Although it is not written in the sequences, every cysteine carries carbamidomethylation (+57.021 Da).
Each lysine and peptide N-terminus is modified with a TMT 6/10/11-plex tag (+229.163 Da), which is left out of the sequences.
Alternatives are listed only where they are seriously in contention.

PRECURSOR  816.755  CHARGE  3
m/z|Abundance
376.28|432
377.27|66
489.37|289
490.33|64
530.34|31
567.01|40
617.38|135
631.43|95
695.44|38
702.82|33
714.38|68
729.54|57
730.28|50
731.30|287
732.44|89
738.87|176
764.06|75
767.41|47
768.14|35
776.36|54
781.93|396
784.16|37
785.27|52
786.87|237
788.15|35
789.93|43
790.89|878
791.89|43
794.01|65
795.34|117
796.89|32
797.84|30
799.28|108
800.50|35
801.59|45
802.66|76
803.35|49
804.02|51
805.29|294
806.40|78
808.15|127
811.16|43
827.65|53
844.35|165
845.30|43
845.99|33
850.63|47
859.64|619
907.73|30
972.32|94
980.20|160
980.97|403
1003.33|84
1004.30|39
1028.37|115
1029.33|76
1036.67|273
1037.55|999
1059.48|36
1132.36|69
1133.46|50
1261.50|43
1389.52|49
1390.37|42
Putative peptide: AEEDLSEEEQSQLNQLK - near certain
Mods: only the fixed ones | Matched intensity: 41% | From protein: Nitric oxide-associated protein 1 (Noa1, Q9JJG9) | Measured neutral mass: 2447.243 Da | Stretches of unproven order: A1-E7
Peak annotations:
376.28	y_1
377.27	y_1 isotope
489.37	y_2
490.33	y_2 isotope
530.34	y_7++
617.38	y_3
631.43	b_9++
731.30	y_4
732.44	y_4 isotope
738.87	b_11++
844.35	y_5
845.30	y_5 isotope
859.64	b_13++
972.32	y_6
980.20	b_15++
1003.33	b_7
1004.30	b_7 isotope
1028.37	b_16-H2O++ or b_16-NH3++
1036.67	b_16++
1059.48	y_7
1132.36	b_8
1133.46	b_8 isotope
1261.50	b_9
1389.52	b_10
1390.37	b_10 isotope

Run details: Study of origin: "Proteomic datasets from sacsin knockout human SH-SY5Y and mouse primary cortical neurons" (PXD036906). The origin of the sample is Mus musculus. Digestion enzyme: trypsin. Ions fragmented via CID. Fragment m/z values are accurate only to about 0.5.